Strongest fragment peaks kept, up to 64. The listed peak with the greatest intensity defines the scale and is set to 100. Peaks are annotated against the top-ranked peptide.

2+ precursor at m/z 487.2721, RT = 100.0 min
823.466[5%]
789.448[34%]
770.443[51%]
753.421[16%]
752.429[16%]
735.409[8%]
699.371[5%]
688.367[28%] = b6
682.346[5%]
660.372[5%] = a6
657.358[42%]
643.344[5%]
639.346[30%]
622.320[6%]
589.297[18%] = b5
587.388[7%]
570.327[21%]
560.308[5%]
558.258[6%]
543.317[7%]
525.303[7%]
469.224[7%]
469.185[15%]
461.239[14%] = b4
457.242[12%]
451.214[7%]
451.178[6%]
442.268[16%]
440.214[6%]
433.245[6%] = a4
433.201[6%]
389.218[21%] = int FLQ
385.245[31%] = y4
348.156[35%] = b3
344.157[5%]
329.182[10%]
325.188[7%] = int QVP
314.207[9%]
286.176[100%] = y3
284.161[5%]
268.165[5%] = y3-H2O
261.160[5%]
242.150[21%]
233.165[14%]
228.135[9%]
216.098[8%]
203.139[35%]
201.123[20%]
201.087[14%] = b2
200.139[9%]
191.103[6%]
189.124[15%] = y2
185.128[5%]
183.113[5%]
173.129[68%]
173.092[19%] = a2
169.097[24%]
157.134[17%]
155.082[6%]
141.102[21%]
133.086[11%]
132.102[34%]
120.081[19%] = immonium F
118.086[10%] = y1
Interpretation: AEFLQVPAV
Assignment confidence: high
Chemical formula: C46H72N10O13; Theoretical neutral mass: 972.5280 Da; Share of listed intensity explained: 33%; Bond coverage: 7 of 8; Protein: Derlin-3 (DERL3, Q96Q80); Observed mass: 972.530 Da; Stretches of unproven order: A1-E2

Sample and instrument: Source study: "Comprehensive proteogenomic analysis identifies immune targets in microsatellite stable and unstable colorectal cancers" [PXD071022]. The biological source of the sample is Homo sapiens. Experimental condition: material: primary tumor tissue (large intestine); clinical group: mucinous adenocarcinoma; extract: HLA class I peptides (W6/32 immunoprecipitation). A protease was not used on the sample before the peptides were measured. Run on Orbitrap Ascend.